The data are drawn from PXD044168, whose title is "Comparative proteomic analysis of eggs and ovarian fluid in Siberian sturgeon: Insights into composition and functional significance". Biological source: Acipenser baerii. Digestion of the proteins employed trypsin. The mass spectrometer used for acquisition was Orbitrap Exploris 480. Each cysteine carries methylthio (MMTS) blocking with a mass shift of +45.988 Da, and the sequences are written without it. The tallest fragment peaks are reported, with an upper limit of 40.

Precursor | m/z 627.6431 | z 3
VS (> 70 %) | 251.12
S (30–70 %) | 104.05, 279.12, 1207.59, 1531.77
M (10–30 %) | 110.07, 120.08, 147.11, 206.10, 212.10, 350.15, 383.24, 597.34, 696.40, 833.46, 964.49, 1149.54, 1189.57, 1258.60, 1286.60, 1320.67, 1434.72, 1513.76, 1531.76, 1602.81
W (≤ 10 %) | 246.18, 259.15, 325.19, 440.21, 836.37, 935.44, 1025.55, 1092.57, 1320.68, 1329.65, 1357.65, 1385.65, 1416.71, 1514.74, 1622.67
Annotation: y1 +K = 147.11; y2 +V = 246.18; y3 +H = 383.24; y5 +VD = 597.34; y6 +V = 696.40; y7 +H = 833.46; y8 +M = 964.49; y9 +Q = 1092.57; y10 +D = 1207.59; y11 +I = 1320.67; y12 +N = 1434.72; y13 +P = 1531.77; y14 +A = 1602.81; b2 +MF = 279.12; y10-H2O = 1189.57; y12-H2O = 1416.71; y13-H2O = 1513.76; y13-NH3 = 1514.74; a2 = 251.12; internal PN = 212.10; internal PNI = 325.19; internal PNID = 440.21; M immonium = 104.05; H immonium = 110.07; F immonium = 120.08
Hits: {"MFAPNIDQMHVVDHVK": "99%"}
PTMs: none | Mass error: +0.1 ppm | Explained intensity: 74% | Cleavages seen: 13 of 15 | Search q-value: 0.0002 | Observed mass: 1879.907 Da